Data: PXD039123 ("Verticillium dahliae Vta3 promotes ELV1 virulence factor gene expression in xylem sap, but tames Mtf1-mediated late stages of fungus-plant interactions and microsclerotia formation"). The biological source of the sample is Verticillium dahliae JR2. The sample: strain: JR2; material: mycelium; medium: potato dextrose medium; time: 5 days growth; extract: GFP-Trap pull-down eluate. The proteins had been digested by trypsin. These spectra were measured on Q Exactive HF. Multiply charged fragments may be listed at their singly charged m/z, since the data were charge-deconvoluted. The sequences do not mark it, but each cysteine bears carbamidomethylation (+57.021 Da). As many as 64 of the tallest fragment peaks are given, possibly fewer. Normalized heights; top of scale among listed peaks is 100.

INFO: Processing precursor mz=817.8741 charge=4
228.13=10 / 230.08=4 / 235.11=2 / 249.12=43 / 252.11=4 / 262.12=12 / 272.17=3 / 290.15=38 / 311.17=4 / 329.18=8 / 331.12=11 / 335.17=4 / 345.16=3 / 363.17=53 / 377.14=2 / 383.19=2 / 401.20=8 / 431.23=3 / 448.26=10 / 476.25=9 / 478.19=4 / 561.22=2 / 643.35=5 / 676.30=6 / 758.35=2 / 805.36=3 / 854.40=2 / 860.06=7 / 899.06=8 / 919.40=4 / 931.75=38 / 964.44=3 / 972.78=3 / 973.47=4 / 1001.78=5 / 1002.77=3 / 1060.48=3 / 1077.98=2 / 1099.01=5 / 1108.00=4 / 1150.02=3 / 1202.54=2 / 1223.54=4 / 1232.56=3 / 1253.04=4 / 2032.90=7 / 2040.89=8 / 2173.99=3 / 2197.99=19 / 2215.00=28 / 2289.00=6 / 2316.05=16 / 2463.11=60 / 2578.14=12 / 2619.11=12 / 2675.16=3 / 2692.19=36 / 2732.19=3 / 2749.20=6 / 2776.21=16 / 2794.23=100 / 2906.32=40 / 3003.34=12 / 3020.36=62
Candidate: TFNITNDFTPEEEEQIRRENEWAEDR, fairly confident
Modifications: none
Precursor mass error: -1.0 ppm
Share of listed intensity explained: 74%
Cleavages seen: 12 of 25
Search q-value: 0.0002
Protein: E3 ubiquitin ligase complex SCF subunit (BJF96_g1780, A0A2J8FKD4)
Position in protein: 144-169
Taxon: Verticillium dahliae
Measured neutral mass: 3267.467 Da
Residues the ladder does not order: T1-F2, P10-E19, W22-E24, D25-R26
Identified fragments: 290.15 [y2], 676.30 [y5], 805.36 [y6], 919.40 [y7], 2215.00 [y17], 1108.00 [y17(2+)], 2316.05 [y18], 2463.11 [y19], 2578.14 [y20], 860.06 [y20(3+)], 2692.19 [y21], 931.75 [y22(3+)], 2906.32 [y23], 3020.36 [y24], 249.12 [b2], 363.17 [b3], 476.25 [b4], 1232.56 [b20(2+)], 2197.99 [y17-NH3], 1099.01 [y17-H2O(2+)], 1150.02 [y18-NH3(2+)], 1223.54 [y19-NH3(2+)], 2675.16 [y21-NH3], 2776.21 [y22-NH3], 3003.34 [y24-NH3], 345.16 [b3-H2O], 335.17 [a3], 448.26 [a4], 228.13 [internal NI], 230.08 [internal ND], 262.12 [internal FN], 311.17 [internal NIT-H2O], 329.18 [internal NIT], 331.12 [internal TND], 377.14 [internal NDF], 478.19 [internal TNDF]